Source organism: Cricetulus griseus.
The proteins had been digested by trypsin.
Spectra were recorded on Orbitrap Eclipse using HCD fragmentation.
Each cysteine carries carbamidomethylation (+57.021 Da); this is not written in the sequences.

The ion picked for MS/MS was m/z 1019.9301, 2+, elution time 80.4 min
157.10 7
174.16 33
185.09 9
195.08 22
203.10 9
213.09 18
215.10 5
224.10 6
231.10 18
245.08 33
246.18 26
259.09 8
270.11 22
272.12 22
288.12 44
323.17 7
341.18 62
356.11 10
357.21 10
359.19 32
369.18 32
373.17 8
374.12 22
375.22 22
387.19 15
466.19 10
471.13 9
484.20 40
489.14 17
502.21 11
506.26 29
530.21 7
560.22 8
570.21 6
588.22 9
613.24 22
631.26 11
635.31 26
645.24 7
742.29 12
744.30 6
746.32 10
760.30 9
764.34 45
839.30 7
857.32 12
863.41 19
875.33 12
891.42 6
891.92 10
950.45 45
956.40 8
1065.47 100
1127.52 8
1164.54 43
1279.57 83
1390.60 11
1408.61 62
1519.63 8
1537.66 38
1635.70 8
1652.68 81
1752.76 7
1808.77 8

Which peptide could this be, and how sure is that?
ETGVDEEDVDSVEEMEVK
How sure: 0.99

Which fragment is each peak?
y9 at 1065.47, y11 at 1279.57, y14 at 1652.68, y12 at 1408.61, y6 at 764.34, y8 at 950.45, b3 at 288.12, y10 at 1164.54, b5-H2O at 484.20, y13 at 1537.66, DE internal at 245.08, b4-H2O at 369.18, a4 at 359.19, y4 at 506.26, y5 at 635.31, y2 at 246.18, DEE internal at 374.12, GVD internal at 272.12, y3 at 375.22, b6-H2O at 613.24, b3-H2O at 270.11, y7 at 863.41, b2-H2O at 213.09, b2 at 231.10, DEED internal at 489.14, b4 at 387.19, b7-H2O at 742.29, b8-H2O at 857.32, b8 at 875.33, y12-H2O at 1390.60, b6 at 631.26, b5 at 502.21, DEE-H2O internal at 356.11, y3-H2O at 357.21, b7 at 760.30, a2 at 203.10, y13-H2O at 1519.63, y16 at 1808.77, TGVD internal at 373.17, EE internal at 259.09, GV internal at 157.10, VD internal at 215.10

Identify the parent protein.
Pre-rRNA-processing protein TSR2 homolog (Tsr2, A0A061HUT4), residues 133 to 150.